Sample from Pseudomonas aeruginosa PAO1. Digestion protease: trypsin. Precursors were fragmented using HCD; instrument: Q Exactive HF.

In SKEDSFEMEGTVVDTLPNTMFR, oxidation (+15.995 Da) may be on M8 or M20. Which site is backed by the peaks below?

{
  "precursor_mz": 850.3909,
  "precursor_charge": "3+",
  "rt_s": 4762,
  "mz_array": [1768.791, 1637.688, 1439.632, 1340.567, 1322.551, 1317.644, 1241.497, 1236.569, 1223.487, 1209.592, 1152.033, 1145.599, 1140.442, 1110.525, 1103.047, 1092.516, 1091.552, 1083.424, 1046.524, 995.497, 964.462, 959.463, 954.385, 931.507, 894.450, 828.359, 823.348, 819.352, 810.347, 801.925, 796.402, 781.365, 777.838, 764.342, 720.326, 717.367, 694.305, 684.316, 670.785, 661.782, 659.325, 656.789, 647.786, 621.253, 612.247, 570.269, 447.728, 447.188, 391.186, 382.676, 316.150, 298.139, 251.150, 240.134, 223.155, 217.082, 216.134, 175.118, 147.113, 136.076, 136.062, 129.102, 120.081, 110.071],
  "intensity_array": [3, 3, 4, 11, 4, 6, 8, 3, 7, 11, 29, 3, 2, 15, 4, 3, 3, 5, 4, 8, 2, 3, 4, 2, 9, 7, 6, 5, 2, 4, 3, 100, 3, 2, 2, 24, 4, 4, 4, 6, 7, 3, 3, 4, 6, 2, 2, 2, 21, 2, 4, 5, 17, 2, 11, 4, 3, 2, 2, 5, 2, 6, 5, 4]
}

Take y6++ at 391.186, y6 at 781.365 and y9 at 1110.525: this evidence fits M20 and not M8. site: M20 | peptide: SKEDSFEMEGTVVDTLPNTM[Oxidation]FR.

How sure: 99%
Explained peaks:
  120.081 immonium F
  175.118 y1
  216.134 b2
  217.082 internal-DT
  298.139 internal-VDT-H2O
  316.150 internal-VDT
  382.676 y6-NH3++
  391.186 y6++
  447.728 y7++
  570.269 y4
  612.247 b11-H2O++
  621.253 b11++
  661.782 b12-H2O++
  670.785 b12++
  684.316 y5
  694.305 b6
  717.367 y6-CH4SO
  720.326 b13++
  764.342 y6-NH3
  777.838 b14++
  781.365 y6
  819.352 b15-H2O++
  823.348 b7
  828.359 b15++
  894.450 y7
  954.385 b8
  995.497 y8
  1046.524 y9-CH4SO
  1083.424 b9
  1092.516 y9-H2O
  1110.525 y9
  1140.442 b10
  1145.599 y10-CH4SO
  1209.592 y10
  1223.487 b11-H2O
  1241.497 b11
  1322.551 b12-H2O
  1340.567 b12
  1439.632 b13
  1637.688 b15-H2O
  1768.791 b16